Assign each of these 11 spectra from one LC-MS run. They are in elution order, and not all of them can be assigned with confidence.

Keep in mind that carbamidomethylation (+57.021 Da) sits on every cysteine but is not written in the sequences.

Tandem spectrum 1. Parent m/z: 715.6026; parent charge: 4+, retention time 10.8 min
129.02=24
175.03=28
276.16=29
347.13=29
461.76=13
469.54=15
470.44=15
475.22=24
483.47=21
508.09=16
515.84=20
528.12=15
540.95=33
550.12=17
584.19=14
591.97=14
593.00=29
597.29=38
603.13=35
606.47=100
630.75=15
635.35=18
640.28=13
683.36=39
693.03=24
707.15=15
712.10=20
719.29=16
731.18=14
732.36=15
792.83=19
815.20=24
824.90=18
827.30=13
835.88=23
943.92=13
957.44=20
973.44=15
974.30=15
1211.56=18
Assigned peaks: 175.03 -> y1, 276.16 -> y2, 347.13 -> y3, 475.22 -> y4, 603.13 -> y5, 731.18 -> y6, 973.44 -> y8, 824.90 -> y15++, 1211.56 -> b12, 606.47 -> b12++, 792.83 -> b16++, 835.88 -> b17++, 943.92 -> b19++, 540.95 -> b11-H2O++, 597.29 -> b12-H2O++
Shortlist:
* SRKPAPSEASSIPSSTSSENQQQQATR [confident]
Elemental formula: C114H191N39O47
Order not shown by the fragments: S1-I12, P13-T16, S18-E19, N20-Q21

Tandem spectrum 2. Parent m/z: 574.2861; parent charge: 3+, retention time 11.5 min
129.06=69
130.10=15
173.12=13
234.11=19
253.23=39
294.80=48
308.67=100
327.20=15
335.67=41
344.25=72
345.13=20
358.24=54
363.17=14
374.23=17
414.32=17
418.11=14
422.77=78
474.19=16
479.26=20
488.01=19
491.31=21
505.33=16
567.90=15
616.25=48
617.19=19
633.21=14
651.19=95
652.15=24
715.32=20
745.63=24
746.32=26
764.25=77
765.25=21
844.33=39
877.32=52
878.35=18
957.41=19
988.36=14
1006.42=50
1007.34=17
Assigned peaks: 234.11 -> y2, 363.17 -> y3, 491.31 -> y4, 651.19 -> y5, 764.25 -> y6, 877.32 -> y7, 1006.42 -> y8, 374.23 -> b3, 616.25 -> b5, 308.67 -> b5++, 715.32 -> b6, 358.24 -> b6++, 844.33 -> b7, 422.77 -> b7++, 957.41 -> b8, 479.26 -> b8++, 129.06 -> y1-H2O, 474.19 -> y4-NH3, 633.21 -> y5-H2O, 746.32 -> y6-H2O, 652.15 -> y5 isotope, 765.25 -> y6 isotope, 878.35 -> y7 isotope, 1007.34 -> y8 isotope
Shortlist:
* VHHNQVEIICQESK [confident]
Elemental formula: C72H117N23O24S
Order not shown by the fragments: V1-H3, N4-Q5, S13-K14

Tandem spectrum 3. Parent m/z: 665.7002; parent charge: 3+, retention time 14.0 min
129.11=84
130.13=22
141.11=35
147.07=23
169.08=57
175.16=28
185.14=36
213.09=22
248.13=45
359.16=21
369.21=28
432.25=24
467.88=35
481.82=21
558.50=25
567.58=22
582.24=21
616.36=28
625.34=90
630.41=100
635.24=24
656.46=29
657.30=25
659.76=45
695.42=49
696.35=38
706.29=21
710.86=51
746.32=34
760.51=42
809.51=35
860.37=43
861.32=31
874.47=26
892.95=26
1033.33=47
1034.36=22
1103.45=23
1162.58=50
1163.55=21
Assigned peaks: 147.07 -> y1, 248.13 -> y2, 746.32 -> y7, 1033.33 -> y10, 213.09 -> b2, 369.21 -> b3, 695.42 -> b6, 432.25 -> b8++, 481.82 -> b9++, 567.58 -> b11++, 625.34 -> b12++, 710.86 -> b14++, 760.51 -> b15++, 874.47 -> b17++, 129.11 -> y1-H2O, 359.16 -> y3-H2O, 616.36 -> b12-H2O++, 185.14 -> a2, 706.29 -> y14-NH3++ or y14-H2O++, 659.76 -> precursor-H2O+++, 1034.36 -> y10 isotope
Shortlist:
* VLRPTKPAVGDDGNVVETK [confident]
Elemental formula: C86H147N25O29
Order not shown by the fragments: V1-L2, P4-K6, P7-A8, G10-D11, G13-N14, V16-E17

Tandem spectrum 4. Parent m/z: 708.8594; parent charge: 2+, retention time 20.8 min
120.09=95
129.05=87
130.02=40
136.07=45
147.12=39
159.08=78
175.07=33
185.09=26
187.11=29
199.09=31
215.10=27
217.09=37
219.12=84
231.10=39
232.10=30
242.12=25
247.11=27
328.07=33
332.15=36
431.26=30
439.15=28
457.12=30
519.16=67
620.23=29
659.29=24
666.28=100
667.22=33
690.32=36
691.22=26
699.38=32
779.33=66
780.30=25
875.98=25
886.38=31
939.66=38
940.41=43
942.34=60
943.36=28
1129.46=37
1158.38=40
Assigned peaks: 147.12 -> y1, 332.15 -> y3, 431.26 -> y4, 659.29 -> y6, 886.38 -> y8, 1129.46 -> y10, 129.05 -> y1-H2O
Shortlist:
* WTNENIDLVGQK [confident]
Elemental formula: C62H97N17O21
Order not shown by the fragments: W1-T2, N3-E4, N5-I6, D7-L8, G10-Q11

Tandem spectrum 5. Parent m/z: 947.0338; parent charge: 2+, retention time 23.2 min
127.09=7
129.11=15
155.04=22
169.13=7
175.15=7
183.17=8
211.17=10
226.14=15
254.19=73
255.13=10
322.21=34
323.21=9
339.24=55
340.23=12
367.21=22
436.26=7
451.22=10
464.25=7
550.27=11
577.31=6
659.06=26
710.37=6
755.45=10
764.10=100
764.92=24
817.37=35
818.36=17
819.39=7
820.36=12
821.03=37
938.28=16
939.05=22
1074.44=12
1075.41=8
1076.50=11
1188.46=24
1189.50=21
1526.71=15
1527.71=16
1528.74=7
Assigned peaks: 175.15 -> y1, 322.21 -> y2, 451.22 -> y3, 550.27 -> y4, 817.37 -> y7, 1074.44 -> y9, 1188.46 -> y10, 659.06 -> y11++, 1526.71 -> y13, 764.10 -> y13++, 820.36 -> y14++, 155.04 -> b2, 254.19 -> b3, 367.21 -> b4, 464.25 -> b5, 577.31 -> b6, 1076.50 -> b10, 127.09 -> a2, 226.14 -> a3, 339.24 -> a4, 436.26 -> a5, 938.28 -> precursor-H2O++, 818.36 -> y7 isotope, 1075.41 -> y9 isotope, 1189.50 -> y10 isotope, 1527.71 -> y13 isotope
Shortlist:
* GPVLPIKNEQPAVVEFR [confident]
Elemental formula: C87H141N23O24
Order not shown by the fragments: G1-P2, E9-Q10, P11-V13

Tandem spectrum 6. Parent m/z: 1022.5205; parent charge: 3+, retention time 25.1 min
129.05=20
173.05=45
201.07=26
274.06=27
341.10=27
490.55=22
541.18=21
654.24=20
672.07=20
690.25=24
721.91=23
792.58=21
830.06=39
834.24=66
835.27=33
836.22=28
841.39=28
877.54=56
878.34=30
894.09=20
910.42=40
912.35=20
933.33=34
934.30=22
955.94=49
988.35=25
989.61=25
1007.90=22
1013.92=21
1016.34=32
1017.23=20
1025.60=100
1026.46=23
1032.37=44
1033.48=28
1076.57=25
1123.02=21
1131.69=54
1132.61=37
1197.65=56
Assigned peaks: 910.42 -> y8, 1131.69 -> y22++, 1197.65 -> y23++, 955.94 -> y28+++, 201.07 -> b2, 672.07 -> b7, 1016.34 -> b10, 129.05 -> y1-H2O, 1123.02 -> y22-H2O++, 341.10 -> b4-H2O, 541.18 -> b6-H2O, 654.24 -> b7-H2O, 173.05 -> a2, 1025.60 -> y9 or y20++, 1017.23 -> b10 isotope
Shortlist:
* TVASEALMNVGHTATASASLKDPLTSTTYK [possible]

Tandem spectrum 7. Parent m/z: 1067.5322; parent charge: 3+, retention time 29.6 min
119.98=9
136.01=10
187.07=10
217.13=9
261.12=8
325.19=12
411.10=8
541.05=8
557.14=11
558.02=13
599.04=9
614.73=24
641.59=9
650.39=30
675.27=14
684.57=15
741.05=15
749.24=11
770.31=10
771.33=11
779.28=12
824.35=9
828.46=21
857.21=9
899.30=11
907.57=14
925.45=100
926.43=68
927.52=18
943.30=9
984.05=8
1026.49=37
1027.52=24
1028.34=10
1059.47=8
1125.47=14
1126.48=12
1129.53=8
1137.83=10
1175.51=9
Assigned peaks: 828.46 -> y8, 925.45 -> y9, 1026.49 -> y10, 1125.47 -> y11, 599.04 -> y12++, 779.28 -> y16++, 771.33 -> b7, 899.30 -> b8, 614.73 -> b11++, 650.39 -> b12++, 557.14 -> b5-H2O, 187.07 -> y3++ or b3++, 1129.53 -> b10 or b22-H2O++, 119.98 -> F immonium, 926.43 -> y9 isotope, 1027.52 -> y10 isotope, 1126.48 -> y11 isotope
Shortlist:
* QPFSDPVQTEVASEESVSSAVTPPPSSSLIK [probable]
Elemental formula: C139H222N34O52
Order not shown by the fragments: Q1-V7, T9-V11, S13-E15, S16-S19, P24-K31

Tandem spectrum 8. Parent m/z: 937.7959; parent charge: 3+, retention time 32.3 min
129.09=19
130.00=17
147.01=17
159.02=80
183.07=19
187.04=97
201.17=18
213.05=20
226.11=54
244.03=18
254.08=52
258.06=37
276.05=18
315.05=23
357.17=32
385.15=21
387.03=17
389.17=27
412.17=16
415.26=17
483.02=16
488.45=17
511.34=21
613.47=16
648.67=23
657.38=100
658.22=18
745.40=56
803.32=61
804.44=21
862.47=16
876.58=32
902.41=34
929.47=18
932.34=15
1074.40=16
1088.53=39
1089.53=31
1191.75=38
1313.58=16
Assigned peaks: 147.01 -> y1, 276.05 -> y2, 389.17 -> y3, 803.32 -> y7, 902.41 -> y8, 1088.53 -> y9, 657.38 -> y11++, 876.58 -> y15++, 1191.75 -> y21++, 187.04 -> b2, 258.06 -> b3, 315.05 -> b4, 862.47 -> b17++, 129.09 -> y1-H2O, 412.17 -> b5-H2O, 1313.58 -> y11 or y24++, 159.02 -> W immonium, 804.44 -> y7 isotope, 1089.53 -> y9 isotope
Shortlist:
* DAAGDSESTLLHETAPQWVTDVVIEK [confident]
Elemental formula: C122H191N31O45
Order not shown by the fragments: D1-A2, S6-L11, H12-A15, P16-Q17, T20-V23

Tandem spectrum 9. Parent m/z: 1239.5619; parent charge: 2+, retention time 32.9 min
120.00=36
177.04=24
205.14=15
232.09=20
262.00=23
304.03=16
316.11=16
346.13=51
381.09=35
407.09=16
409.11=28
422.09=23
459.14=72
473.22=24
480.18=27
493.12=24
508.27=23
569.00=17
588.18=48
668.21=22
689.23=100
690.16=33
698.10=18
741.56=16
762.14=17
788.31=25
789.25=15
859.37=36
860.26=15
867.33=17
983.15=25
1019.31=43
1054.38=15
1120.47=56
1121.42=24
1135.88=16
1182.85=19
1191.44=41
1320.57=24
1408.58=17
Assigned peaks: 232.09 -> y2, 346.13 -> y3, 459.14 -> y4, 588.18 -> y5, 689.23 -> y6, 788.31 -> y7, 859.37 -> y8, 1019.31 -> y9, 1120.47 -> y10, 1191.44 -> y11, 1320.57 -> y12, 205.14 -> b2, 262.00 -> b3, 409.11 -> b4, 508.27 -> b5, 668.21 -> b6, 1054.38 -> b10-NH3, 177.04 -> a2, 381.09 -> a4, 480.18 -> a5, 120.00 -> F immonium, 690.16 -> y6 isotope, 789.25 -> y7 isotope, 860.26 -> y8 isotope, 1121.42 -> y10 isotope
Shortlist:
* GFGFVCFNAASEATCAVTELNGR [confident]
Elemental formula: C106H160N30O35S2
Order not shown by the fragments: G1-F2, F7-S11, G22-R23

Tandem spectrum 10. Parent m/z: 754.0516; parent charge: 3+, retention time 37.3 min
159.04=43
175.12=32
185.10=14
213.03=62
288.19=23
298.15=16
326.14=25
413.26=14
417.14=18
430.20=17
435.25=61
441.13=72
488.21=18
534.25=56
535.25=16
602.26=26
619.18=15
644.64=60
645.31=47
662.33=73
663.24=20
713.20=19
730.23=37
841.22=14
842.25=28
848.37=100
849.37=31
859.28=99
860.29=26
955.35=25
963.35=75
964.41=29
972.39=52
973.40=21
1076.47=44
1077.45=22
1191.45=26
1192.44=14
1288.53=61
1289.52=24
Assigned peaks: 175.12 -> y1, 288.19 -> y2, 435.25 -> y3, 534.25 -> y4, 662.33 -> y5, 848.37 -> y6, 963.35 -> y7, 1076.47 -> y8, 1191.45 -> y9, 1288.53 -> y10, 644.64 -> y10++, 417.14 -> b4, 488.21 -> b5, 602.26 -> b6, 730.23 -> b7, 859.28 -> b8, 430.20 -> b8++, 972.39 -> b9, 298.15 -> b3-H2O, 713.20 -> b7-NH3, 841.22 -> b8-H2O, 842.25 -> b8-NH3, 955.35 -> b9-NH3, 159.04 -> W immonium, 663.24 -> y5 isotope, 849.37 -> y6 isotope, 860.29 -> b8 isotope, 964.41 -> y7 isotope, 973.40 -> b9 isotope, 1077.45 -> y8 isotope, 1192.44 -> y9 isotope, 1289.52 -> y10 isotope
Shortlist:
* APFTANQEIPDLDWQVFLR [confident]
Elemental formula: C105H154N26O30
Order not shown by the fragments: A1-T4

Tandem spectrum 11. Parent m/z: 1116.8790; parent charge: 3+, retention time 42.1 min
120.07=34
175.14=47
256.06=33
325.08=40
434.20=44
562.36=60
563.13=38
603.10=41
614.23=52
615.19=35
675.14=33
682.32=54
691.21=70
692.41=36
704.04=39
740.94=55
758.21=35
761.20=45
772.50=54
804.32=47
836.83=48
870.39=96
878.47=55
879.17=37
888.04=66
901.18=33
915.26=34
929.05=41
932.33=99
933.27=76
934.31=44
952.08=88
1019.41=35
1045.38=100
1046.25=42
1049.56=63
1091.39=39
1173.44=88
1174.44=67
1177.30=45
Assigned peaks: 175.14 -> y1, 434.20 -> y3, 562.36 -> y4, 691.21 -> y5, 804.32 -> y6, 932.33 -> y7, 1045.38 -> y8, 1173.44 -> y9, 614.23 -> b7, 761.20 -> b8, 772.50 -> b15++, 836.83 -> b16++, 878.47 -> b17-H2O++, 952.08 -> b18-H2O++, 120.07 -> F immonium, 1046.25 -> y8 isotope, 1174.44 -> y9 isotope
Shortlist:
* LGSIDAGM(ox)YGTSNFLETFLAAQIQIEQMQR [probable]
Elemental formula: C146H230N38O48S2
Order not shown by the fragments: L1-G7, Y9-L15, T17-A21, M28-Q29

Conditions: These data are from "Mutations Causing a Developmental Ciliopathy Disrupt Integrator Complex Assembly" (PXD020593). Species in the dataset: Drosophila melanogaster and Homo sapiens. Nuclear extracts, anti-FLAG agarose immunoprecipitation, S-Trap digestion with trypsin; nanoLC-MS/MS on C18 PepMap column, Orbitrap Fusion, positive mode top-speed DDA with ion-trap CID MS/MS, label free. Protease: trypsin. These spectra were measured on Orbitrap Fusion. Fragment tolerance: 0.5 m/z.